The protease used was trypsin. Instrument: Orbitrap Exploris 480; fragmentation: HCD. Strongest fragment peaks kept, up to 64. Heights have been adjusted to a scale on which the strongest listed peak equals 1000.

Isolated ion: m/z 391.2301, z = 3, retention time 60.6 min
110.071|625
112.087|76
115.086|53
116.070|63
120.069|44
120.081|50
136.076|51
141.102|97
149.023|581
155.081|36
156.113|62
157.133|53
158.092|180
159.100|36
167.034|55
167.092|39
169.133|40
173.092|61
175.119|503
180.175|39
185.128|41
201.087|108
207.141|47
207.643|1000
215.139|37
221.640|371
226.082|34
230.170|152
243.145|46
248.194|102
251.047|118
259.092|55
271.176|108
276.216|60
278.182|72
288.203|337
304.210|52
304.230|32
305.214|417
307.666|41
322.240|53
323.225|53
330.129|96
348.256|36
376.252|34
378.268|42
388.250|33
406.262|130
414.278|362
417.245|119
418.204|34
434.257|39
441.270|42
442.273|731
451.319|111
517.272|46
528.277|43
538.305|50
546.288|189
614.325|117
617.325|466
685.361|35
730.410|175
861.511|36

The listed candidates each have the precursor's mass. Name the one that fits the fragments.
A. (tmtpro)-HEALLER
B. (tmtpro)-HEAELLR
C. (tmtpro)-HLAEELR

Which one? C, (tmtpro)-HLAEELR. In terms of matched b and y ions, the counts are 5 for A, 5 for B and 9 for C.

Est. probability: 0.99
Ions assigned: {"442.273": "b1+", "110.071": "immonium H", "175.119": "y1+", "617.325": "y5+", "305.214": "cleaved tag", "221.640": "b1++", "414.278": "a1+", "288.203": "y2+", "546.288": "y4+", "158.092": "y1-NH3+", "730.410": "y6+", "417.245": "y3+", "271.176": "y2-NH3+", "201.087": "AE internal", "330.129": "AEE internal", "112.087": "immonium R-NH3", "278.182": "b2++", "173.092": "AE-CO internal", "259.092": "EE internal", "157.133": "LA-CO internal", "528.277": "y4-H2O+", "185.128": "LA internal"}